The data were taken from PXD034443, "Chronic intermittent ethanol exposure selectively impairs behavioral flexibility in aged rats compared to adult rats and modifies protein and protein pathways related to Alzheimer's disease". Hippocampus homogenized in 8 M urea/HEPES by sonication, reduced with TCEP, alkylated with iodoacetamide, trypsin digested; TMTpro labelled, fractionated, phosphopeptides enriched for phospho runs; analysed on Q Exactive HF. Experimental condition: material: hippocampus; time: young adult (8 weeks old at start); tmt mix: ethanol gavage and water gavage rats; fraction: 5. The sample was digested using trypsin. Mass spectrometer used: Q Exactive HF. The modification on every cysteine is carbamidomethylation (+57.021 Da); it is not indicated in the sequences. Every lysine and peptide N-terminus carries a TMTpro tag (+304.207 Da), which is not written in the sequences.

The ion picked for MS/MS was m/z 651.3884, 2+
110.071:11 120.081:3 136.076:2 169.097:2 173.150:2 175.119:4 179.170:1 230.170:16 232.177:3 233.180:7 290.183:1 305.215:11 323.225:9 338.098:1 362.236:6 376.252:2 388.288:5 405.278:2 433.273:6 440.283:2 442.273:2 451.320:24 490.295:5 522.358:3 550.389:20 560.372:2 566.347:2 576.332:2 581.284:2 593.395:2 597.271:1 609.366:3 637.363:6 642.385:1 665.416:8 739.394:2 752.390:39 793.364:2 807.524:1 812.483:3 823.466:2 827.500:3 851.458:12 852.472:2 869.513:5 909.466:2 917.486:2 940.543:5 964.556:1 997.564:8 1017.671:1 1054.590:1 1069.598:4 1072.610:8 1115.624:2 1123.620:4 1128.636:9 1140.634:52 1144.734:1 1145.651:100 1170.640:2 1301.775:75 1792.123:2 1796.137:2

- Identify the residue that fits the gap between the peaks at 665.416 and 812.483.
  Peak-to-peak difference 147.067; matches phenylalanine (F), residue mass 147.068.

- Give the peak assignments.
  451.320 y1 | 550.389 y2 | 665.416 y3 | 812.483 y4 | 869.513 y5 | 940.543 y6 | 362.236 b1 | 433.273 b2 | 490.295 b3 | 637.363 b4 | 752.390 b5 | 851.458 b6 | 852.472 y5-NH3 | 405.278 a2 | 609.366 a4 | 823.466 a6 | 642.385 p-H2O(2+) | 1301.775 p | 120.081 immonium F | 305.215 tag ion

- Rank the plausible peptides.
  GAGFDVK (almost certain)